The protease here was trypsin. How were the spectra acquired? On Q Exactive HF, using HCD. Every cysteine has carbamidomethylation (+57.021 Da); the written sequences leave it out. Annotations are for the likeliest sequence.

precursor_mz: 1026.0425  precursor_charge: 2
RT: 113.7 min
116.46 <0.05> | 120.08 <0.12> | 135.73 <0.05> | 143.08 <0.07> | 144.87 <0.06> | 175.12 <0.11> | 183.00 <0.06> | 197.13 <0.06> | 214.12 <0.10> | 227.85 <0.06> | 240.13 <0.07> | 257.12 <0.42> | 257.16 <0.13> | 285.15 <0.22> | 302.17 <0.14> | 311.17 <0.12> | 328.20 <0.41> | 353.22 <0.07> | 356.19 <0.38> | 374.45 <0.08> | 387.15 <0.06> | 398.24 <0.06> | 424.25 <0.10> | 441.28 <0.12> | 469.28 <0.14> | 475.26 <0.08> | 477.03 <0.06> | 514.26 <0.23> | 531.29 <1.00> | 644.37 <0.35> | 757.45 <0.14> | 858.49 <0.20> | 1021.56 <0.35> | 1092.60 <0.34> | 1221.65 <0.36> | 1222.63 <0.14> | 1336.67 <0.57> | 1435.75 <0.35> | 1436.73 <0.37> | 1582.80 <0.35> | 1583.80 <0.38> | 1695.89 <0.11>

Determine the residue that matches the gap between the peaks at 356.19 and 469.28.
Observed difference: 113.09. Matching residue: leucine or isoleucine (L/I). Residue mass: 113.08.

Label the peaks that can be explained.
y1 +R at 175.12, y5 at 531.29, y6 +L at 644.37, y7 +L at 757.45, y9 +YT at 1021.56, y10 +A at 1092.60, y11 +E at 1221.65, y12 +D at 1336.67, y13 +V at 1435.75, y14 +F at 1582.80, y15 +L at 1695.89, b2 +AA at 143.08, b4 +GG at 257.12, b5 +V at 356.19, b6 +L at 469.28, y5-NH3 at 514.26, a5 at 328.20, a6 at 441.28, internal-GGV at 214.12, internal-AGGV at 285.15, Imm-F at 120.08, y14 isotope at 1583.80

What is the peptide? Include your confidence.
AAGGVLFVDEAYTLLPSTAR [99%]